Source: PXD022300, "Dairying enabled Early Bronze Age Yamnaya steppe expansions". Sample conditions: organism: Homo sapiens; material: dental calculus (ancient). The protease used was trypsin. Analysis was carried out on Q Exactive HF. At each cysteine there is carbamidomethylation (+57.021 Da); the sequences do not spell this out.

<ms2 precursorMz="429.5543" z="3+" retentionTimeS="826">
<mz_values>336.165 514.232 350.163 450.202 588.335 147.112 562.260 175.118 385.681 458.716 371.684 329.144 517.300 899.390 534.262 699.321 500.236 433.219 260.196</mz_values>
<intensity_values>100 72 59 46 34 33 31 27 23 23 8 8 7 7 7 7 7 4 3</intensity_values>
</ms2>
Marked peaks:
y1 +K 147.112
y2 +I 260.196
y4 +EQ 517.300
y5 +A 588.335
b3 +FRE 433.219
b4 +E 562.260
b5 +H 699.321
b5(2+) 350.163
b6(2+) +A 385.681
b7 +E 899.390
b7(2+) 450.202
b8(2+) +Q 514.232
a4 534.262
internal AEQ 329.144
Top candidate: FREEHAEQIK, very strong
Modified residues: none | Calculated monoisotopic mass: 1285.6415 Da | Precursor error: -0.3 ppm | Intensity explained: 67% | Cleavages seen: 7 of 9 | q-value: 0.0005 | Order not shown by the fragments: F1-E3